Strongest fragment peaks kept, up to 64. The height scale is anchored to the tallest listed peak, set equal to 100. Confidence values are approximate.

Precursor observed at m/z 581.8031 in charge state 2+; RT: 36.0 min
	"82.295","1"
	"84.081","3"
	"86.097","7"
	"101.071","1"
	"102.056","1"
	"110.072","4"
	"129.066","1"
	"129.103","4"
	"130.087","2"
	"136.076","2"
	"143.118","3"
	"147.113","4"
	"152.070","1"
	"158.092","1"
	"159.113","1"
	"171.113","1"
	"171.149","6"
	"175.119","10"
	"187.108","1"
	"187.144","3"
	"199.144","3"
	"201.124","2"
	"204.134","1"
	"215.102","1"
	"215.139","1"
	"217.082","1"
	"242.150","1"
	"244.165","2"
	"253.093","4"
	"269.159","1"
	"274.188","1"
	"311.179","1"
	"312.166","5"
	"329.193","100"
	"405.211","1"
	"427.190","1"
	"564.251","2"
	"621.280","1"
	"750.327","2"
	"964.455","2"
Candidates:
- VVTIETDNGSK: 0.90
Matched intensity: 19%
Bond coverage: 5 of 10
Neutral mass: 1161.592 Da
Residues whose order the peaks leave open: T3-I4, T6-D7, N8-S10
Assigned peaks: 147.113 (y1+) | 405.211 (y4+) | 621.280 (y6+) | 750.327 (y7+) | 964.455 (y9+) | 199.144 (b2+) | 129.103 (y1-H2O+) | 130.087 (y1-NH3+) | 171.149 (a2+) | 84.081 (imm. K-NH3) | 86.097 (imm. L/I) | 102.056 (imm. E)

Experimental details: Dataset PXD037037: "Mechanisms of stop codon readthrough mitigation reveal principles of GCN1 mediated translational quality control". Species listed for the study: Caenorhabditis elegans and Homo sapiens. Digested with trypsin. These are HCD spectra acquired on Q Exactive HF.